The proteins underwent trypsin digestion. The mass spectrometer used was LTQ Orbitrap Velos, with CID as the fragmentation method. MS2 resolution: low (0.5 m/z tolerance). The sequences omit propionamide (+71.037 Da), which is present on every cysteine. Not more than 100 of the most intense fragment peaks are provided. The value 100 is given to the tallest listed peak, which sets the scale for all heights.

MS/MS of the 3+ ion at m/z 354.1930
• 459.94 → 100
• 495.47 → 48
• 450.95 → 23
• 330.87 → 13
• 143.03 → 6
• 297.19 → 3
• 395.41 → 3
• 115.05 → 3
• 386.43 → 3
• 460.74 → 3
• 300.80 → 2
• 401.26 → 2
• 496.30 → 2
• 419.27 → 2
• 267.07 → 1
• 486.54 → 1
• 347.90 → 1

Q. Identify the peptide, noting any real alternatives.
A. AAEEIKNASK
Conf.: 99%

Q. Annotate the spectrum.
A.
- 459.94: y8²⁺
- 495.47: y9²⁺
- 450.95: y8-H2O²⁺
- 330.87: y6²⁺ or y9³⁺
- 143.03: b2
- 395.41: y7²⁺
- 115.05: a2
- 386.43: y7-H2O²⁺
- 419.27: y4

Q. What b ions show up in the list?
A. b2.

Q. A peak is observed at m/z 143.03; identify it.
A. m/z 143.03, ion b2, the first 2 residues (AA), charge 1+.

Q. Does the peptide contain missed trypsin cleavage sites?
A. Cleavage did not occur after K6; the total is 1.